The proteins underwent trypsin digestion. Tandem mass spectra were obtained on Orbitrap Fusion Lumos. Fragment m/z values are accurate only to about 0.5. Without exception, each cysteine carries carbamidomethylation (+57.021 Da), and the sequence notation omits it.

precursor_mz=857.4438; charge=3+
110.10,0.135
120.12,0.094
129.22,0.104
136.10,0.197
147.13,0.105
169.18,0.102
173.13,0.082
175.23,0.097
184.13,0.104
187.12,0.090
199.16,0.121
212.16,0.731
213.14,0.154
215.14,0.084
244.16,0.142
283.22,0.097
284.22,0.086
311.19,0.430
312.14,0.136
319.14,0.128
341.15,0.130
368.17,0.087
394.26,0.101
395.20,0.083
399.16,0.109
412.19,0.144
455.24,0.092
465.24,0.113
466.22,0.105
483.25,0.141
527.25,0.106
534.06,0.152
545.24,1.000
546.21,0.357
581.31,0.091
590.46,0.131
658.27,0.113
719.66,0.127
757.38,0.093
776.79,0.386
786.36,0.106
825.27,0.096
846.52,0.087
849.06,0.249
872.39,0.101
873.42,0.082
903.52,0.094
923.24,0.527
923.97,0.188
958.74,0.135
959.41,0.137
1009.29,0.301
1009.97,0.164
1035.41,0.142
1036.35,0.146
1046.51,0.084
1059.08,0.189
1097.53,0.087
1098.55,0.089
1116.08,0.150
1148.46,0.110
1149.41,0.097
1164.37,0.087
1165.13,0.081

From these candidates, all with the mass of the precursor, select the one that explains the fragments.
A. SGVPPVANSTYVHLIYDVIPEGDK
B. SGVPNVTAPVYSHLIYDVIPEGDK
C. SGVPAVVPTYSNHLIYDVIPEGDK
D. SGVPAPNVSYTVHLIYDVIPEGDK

Candidate B. b and y ions matched: 11 for A, 16 for B, 12 for C and 12 for D.

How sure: confident
Fragment annotation:
147.13	y1
319.14	y3
545.24	y5
658.27	y6
757.38	y7
872.39	y8
1035.41	y9
1148.46	y10
825.27	y14 2+
923.24	y16 2+
958.74	y17 2+
1009.29	y18 2+
1164.37	y21 2+
776.79	y21 3+
244.16	b3
341.15	b4
455.24	b5
527.25	y5-H2O
110.10	immonium H
136.10	immonium Y
546.21	y5 isotope
1149.41	y10 isotope